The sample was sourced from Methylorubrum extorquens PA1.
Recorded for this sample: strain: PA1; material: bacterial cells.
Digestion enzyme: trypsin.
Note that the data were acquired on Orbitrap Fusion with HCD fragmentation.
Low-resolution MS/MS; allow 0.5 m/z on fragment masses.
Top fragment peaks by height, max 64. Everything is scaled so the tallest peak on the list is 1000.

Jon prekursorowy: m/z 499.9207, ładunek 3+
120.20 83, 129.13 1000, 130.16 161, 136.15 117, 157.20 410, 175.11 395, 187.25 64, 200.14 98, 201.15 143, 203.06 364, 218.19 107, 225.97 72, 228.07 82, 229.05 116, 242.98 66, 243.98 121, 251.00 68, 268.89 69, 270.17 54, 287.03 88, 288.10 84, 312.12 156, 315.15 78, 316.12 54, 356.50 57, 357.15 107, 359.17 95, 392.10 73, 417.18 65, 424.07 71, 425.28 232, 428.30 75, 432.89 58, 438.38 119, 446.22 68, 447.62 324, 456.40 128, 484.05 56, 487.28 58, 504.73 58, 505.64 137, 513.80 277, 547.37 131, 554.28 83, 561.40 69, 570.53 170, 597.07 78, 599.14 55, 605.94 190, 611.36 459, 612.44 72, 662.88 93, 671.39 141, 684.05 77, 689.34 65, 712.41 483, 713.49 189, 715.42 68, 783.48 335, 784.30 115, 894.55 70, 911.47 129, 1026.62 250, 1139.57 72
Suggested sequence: GVMAIDQATGEIHR (very strong, 99%)
Modifications: none | Explained intensity: 61% | Bonds covered: 12 of 13 | Source protein: Succinate dehydrogenase flavoprotein subunit (KEC54_20315, A0AAX3WE90) | Species: Methylorubrum extorquens | Neutral mass: 1496.740 Da
Ion assignments: 129.13 (a2) | 157.20 (b2 or y1-H2O) | 175.11 (y1) | 270.17 (b3-H2O) | 312.12 (y2) | 359.17 (b4) | 392.10 (y7²⁺) | 425.28 (y3) | 456.40 (y8²⁺) | 504.73 (y9-H2O²⁺) | 513.80 (y9²⁺) | 554.28 (y4) | 561.40 (y10-H2O²⁺) | 570.53 (y10²⁺) | 605.94 (y11²⁺) | 611.36 (y5) | 612.44 (y5 M+1) | 671.39 (y12²⁺) | 712.41 (y6) | 713.49 (y6 M+1) | 715.42 (b7) | 783.48 (y7) | 784.30 (y7 M+1) | 894.55 (y8-NH3) | 911.47 (y8) | 1026.62 (y9) | 1139.57 (y10)